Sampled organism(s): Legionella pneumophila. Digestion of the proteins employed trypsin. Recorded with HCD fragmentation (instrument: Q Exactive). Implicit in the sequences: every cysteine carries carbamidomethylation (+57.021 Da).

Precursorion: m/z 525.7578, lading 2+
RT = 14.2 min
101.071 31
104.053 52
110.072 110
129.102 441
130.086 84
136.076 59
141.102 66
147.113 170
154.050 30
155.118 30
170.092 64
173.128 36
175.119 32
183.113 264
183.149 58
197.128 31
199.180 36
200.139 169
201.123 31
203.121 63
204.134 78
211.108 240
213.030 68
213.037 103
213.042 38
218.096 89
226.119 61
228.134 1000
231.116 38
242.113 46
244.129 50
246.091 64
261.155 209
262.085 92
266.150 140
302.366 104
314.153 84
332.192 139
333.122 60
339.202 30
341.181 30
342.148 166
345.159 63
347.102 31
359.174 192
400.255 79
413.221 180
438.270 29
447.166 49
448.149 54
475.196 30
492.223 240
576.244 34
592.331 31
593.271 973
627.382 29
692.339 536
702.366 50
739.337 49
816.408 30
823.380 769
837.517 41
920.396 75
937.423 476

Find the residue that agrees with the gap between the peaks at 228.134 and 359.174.
The peaks are 131.040 apart, matching methionine (M) with residue mass 131.040.

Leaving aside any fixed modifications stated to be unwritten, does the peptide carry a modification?
No, none to report.

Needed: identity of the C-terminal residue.
The residue is lysine (K).

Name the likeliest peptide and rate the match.
1) INMVTCANK (99%)

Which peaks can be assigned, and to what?
104.053 M immonium
129.102 y1-H2O+
130.086 y1-NH3+
147.113 y1+
173.128 internal VT-CO
183.113 internal VT-H2O
200.139 a2+
201.123 internal VT
203.121 internal MV-CO
211.108 b2-NH3+
218.096 internal NM-CO
228.134 b2+
231.116 internal MV
244.129 y2-NH3+
246.091 internal NM
261.155 y2+
262.085 internal TC
332.192 y3+
333.122 internal TCA
342.148 b3-NH3+
345.159 internal NMV
359.174 b3+
447.166 internal TCAN
475.196 y4-NH3+
492.223 y4+
576.244 y5-NH3+
593.271 y5+
692.339 y6+
823.380 y7+
920.396 y8-NH3+
937.423 y8+

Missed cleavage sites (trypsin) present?
Missed sites: 0.

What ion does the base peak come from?
The ion at m/z 228.134 is b2+, corresponding to the first 2 residues (IN), charge 1+.